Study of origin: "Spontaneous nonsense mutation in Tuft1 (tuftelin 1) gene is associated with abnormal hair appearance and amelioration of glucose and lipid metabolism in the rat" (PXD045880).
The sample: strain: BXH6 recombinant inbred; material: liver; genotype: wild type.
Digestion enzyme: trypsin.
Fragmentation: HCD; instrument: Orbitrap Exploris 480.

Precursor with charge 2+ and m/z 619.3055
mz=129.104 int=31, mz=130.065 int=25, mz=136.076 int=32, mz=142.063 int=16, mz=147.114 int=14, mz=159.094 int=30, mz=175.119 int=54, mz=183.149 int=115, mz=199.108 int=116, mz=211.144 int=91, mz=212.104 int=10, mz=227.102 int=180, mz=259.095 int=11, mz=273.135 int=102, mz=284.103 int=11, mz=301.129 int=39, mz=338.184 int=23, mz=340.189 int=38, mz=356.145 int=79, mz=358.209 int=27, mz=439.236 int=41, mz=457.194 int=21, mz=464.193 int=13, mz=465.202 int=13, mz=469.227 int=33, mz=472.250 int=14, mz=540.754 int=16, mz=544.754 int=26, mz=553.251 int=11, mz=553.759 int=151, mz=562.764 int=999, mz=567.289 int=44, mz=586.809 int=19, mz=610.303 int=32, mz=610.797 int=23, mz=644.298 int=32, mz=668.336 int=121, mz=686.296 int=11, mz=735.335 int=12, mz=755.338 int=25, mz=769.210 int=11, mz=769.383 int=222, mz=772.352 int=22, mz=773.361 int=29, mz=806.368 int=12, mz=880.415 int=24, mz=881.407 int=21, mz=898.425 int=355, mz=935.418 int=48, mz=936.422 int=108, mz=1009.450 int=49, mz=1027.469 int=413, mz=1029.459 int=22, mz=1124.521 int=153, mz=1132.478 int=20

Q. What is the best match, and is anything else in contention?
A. LPEETTQTYR
Confidence in the match: 99%

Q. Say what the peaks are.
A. 136.076 (imm Y), 175.119 (y1), 183.149 (a2), 199.108 (int(PE-CO)), 211.144 (b2), 227.102 (int(PE)), 259.095 (int(EE)), 338.184 (y2), 340.189 (b3), 356.145 (int(PEE)), 457.194 (int(PEET)), 469.227 (b4), 553.759 (y9-H2O++), 562.764 (y9++), 567.289 (y4), 610.303 (p-H2O++), 610.797 (p-NH3++), 668.336 (y5), 686.296 (int(PEETTQ)), 769.383 (y6), 880.415 (y7-H2O), 881.407 (y7-NH3), 898.425 (y7), 1009.450 (y8-H2O), 1027.469 (y8), 1124.521 (y9)